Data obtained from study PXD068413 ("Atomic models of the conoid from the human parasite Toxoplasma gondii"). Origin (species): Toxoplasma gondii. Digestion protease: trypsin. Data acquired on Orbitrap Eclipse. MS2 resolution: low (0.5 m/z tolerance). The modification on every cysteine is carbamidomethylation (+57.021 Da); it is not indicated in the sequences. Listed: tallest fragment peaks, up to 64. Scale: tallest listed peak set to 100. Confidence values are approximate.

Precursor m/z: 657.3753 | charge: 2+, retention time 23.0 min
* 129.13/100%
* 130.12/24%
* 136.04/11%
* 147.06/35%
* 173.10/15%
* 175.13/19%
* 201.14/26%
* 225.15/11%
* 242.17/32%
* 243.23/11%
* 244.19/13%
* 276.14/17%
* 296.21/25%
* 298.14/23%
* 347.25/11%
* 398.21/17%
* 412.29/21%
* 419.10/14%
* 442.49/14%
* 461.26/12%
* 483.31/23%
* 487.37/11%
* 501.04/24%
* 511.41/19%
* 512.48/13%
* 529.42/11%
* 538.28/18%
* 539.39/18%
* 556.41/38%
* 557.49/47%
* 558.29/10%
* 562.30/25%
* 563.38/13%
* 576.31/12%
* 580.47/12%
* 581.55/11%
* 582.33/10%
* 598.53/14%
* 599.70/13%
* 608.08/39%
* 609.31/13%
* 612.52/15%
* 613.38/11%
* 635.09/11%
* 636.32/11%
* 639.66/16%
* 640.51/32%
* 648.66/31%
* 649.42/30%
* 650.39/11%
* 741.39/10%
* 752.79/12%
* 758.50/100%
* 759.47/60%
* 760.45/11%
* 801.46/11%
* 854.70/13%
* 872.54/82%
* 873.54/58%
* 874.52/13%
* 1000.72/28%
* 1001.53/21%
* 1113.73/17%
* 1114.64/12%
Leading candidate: VTLKNPVTNAEK
Conf.: 99%
Monoisotopic mass: 1312.7351 Da
Error: +0.7 ppm
Share of listed intensity explained: 58%
Bonds covered: 10 of 11
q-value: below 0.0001
Protein: Eukaryotic peptide chain release factor subunit 1 (TGME49_304710, A0A125YSN1)
Protein's organism: Toxoplasma gondii
Precursor neutral mass: 1312.736 Da
Fragment ions: y1-H2O+ (129.13); y1+ (147.06); a2+ (173.10); b2+ (201.14); y2+ (276.14); b3-H2O+ (296.21); y3+ (347.25); b4+ (442.49); y4+ (461.26); y9++ (501.04); b5-NH3+ (539.39); b5+ (556.41); y10++ (557.49); y5+ (562.30); y11++ (608.08); parent-H2O++ (648.66); y7+ (758.50); y7+ isotope (759.47); y8+ (872.54); y8+ isotope (873.54); y9+ (1000.72); y9+ isotope (1001.53); y10+ (1113.73); y10+ isotope (1114.64)